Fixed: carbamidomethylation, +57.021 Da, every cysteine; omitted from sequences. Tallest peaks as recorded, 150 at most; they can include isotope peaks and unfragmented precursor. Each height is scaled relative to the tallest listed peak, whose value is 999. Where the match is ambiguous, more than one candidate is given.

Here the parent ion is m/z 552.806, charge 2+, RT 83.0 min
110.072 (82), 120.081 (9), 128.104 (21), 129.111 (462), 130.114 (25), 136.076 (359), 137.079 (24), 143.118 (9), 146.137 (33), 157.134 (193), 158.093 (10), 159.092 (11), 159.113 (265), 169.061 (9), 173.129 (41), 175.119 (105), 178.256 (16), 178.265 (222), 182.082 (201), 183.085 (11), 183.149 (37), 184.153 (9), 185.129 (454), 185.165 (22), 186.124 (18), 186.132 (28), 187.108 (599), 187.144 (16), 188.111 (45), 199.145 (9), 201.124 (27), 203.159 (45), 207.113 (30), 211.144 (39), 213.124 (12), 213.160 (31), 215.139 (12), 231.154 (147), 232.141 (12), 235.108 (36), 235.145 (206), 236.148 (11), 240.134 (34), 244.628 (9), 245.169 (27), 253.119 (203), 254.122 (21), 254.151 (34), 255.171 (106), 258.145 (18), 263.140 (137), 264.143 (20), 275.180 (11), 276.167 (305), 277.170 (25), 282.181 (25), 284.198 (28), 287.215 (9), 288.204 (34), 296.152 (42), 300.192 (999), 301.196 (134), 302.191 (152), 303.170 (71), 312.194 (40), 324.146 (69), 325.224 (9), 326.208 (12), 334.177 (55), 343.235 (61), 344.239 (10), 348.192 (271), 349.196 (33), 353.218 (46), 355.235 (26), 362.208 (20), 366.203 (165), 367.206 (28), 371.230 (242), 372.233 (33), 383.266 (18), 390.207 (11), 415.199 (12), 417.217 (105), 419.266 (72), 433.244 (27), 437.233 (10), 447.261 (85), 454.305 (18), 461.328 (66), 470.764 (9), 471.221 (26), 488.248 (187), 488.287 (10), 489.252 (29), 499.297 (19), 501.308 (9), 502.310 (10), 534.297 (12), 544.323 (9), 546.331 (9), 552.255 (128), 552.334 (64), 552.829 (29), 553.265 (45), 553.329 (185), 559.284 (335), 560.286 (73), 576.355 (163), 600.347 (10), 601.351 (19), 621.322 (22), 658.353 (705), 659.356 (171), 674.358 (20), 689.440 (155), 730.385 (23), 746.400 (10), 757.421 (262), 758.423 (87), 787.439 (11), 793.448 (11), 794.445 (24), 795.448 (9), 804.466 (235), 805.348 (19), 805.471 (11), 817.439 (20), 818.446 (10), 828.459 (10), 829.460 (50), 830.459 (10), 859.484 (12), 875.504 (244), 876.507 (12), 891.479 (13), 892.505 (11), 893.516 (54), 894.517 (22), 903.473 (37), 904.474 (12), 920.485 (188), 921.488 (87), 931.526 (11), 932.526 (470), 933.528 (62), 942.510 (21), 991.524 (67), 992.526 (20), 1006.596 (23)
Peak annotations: 175.12 y1+; 276.17 y2+; 488.25 y4+; 559.28 y5+; 658.35 y6+; 757.42 y7+; 920.49 y8+; 991.52 y9+; 185.13 b2+; 348.19 b3+; 447.26 b4+; 546.33 b5+; 158.09 y1-NH3+; 471.22 y4-NH3+; 157.13 a2+; 419.27 a4+; 334.18 int AYV; 362.21 int YVV; 433.24 int AYVV; 136.08 immonium Y; 137.08 immonium Y isotope; 186.13 b2+ isotope; 277.17 y2+ isotope; 349.20 b3+ isotope; 489.25 y4+ isotope; 560.29 y5+ isotope; 659.36 y6+ isotope; 758.42 y7+ isotope; 921.49 y8+ isotope; 992.53 y9+ isotope
Interpretation: LAYVVAPDTR (0.99)
PTMs: none | Formula: C50H81N13O15 | Share of listed intensity explained: 34% | Cleavages seen: 8 of 9 | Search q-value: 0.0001 | Protein: Probable transcriptional regulator protein, GntR family (RHE_CH01275, Q2KAQ6) | Residues: 298-307 | Protein's organism: Rhizobium etli | Precursor neutral mass: 1103.597 Da

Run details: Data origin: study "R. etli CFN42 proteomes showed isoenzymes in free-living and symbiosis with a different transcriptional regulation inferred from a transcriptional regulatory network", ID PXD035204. The sample under study is from Rhizobium etli CFN 42. Recorded for this sample: strain: CFN42; material: free-living cells; setting: free-living culture; time: 6 h growth; medium: minimal medium with ammonium chloride and succinate. Peptides were produced with trypsin as the protease. These are HCD spectra acquired on LTQ.